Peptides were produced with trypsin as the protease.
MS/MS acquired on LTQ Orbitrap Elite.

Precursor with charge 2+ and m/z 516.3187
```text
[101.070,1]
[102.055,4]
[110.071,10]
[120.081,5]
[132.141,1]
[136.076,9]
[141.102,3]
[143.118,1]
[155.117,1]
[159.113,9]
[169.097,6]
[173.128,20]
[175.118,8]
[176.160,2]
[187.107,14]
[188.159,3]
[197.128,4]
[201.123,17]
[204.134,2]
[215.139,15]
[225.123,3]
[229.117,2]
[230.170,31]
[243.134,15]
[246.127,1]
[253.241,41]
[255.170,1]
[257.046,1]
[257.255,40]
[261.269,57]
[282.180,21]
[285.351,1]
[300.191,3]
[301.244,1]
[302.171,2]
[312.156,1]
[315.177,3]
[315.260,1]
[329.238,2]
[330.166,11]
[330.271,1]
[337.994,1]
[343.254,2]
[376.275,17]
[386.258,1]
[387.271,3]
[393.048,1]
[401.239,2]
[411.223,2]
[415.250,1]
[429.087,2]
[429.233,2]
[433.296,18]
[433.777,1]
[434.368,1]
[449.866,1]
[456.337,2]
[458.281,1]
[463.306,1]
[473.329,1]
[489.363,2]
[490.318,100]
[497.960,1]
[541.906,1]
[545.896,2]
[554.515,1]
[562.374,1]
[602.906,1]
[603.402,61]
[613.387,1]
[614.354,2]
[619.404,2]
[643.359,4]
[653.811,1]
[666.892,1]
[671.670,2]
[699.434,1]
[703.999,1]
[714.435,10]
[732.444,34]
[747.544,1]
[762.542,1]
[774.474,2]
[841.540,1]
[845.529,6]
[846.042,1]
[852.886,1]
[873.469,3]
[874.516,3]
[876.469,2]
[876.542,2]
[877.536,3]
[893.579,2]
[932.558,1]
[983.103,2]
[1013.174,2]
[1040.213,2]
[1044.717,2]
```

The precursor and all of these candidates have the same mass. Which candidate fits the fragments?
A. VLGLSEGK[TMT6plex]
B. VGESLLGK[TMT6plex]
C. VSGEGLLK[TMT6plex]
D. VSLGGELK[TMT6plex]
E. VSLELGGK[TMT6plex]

VSLELGGK[TMT6plex], option E.

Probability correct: 99%
Peak annotations:
imm E: 102.055
a2: 159.113
b2-H2O: 169.097
internal SL-CO: 173.128
b2: 187.107
internal SL: 201.123
internal LE-CO: 215.139
internal LE-H2O: 225.123
tag ion: 230.170
internal LE: 243.134
b3-H2O: 282.180
b3: 300.191
internal SLE-H2O: 312.156
internal SLE: 330.166
y1: 376.275
a4: 401.239
b4-H2O: 411.223
b4: 429.233
y2: 433.296
y3: 490.318
y4: 603.402
y5-H2O: 714.435
y5: 732.444
y6: 845.529
y7: 932.558